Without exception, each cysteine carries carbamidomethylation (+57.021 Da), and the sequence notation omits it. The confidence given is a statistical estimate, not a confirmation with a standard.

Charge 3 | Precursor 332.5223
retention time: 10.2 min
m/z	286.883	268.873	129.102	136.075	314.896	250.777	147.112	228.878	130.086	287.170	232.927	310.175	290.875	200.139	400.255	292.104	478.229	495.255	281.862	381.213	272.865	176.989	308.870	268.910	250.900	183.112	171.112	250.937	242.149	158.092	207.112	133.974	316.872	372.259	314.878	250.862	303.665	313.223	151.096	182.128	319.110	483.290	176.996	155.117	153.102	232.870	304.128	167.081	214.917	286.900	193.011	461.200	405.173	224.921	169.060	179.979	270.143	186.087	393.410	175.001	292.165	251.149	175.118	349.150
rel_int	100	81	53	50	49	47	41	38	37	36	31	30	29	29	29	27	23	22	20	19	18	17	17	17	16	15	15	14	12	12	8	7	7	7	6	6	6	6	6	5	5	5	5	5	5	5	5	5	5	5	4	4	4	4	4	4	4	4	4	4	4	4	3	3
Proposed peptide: KASLTNAYK
Certainty: 99%
Modifications: none
Elemental formula: C44H74N12O14
Precursor mass error: +0.3 ppm
Bond coverage: 7 of 8
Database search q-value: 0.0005
Species: Saccharomyces cerevisiae
Residues the ladder does not order: K1-A2
Matched peaks:
ion	m/z
y1-18	129.102
y1-17	130.086
imm. Y	136.075
y1	147.112
b2-18	182.128
b2-17	183.112
b2	200.139
b5-18^2+	242.149
b3-17	270.143
b3	287.170
y2-18	292.165
y2	310.175
internal-NAY	349.150
a4	372.259
y3	381.213
b4	400.255
y4-17	478.229
b5-18	483.290
y4	495.255

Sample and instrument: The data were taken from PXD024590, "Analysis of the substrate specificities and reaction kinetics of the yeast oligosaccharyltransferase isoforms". The analysed material came from Saccharomyces cerevisiae. Immunopurified OST complexes (Ost4-1D4 tag) digested by FASP with trypsin; for site occupancy, peptides deglycosylated with EndoH; C18 ZipTip desalting; nanoLC C18 on Q Exactive, HCD data-dependent MS/MS (400–2000 m/z for occupancy, 800–2000 m/z for glycoprofiling). The sample: strain: BY4742 derivative; material: purified oligosaccharyltransferase complex; genotype: OST3 complex only (ost6 deletion, OST3 overexpression, OST4-1D4 tag); extract: tryptic peptides, EndoH deglycosylated. Peptides were produced with trypsin as the protease. How were the spectra acquired? On Q Exactive, using HCD.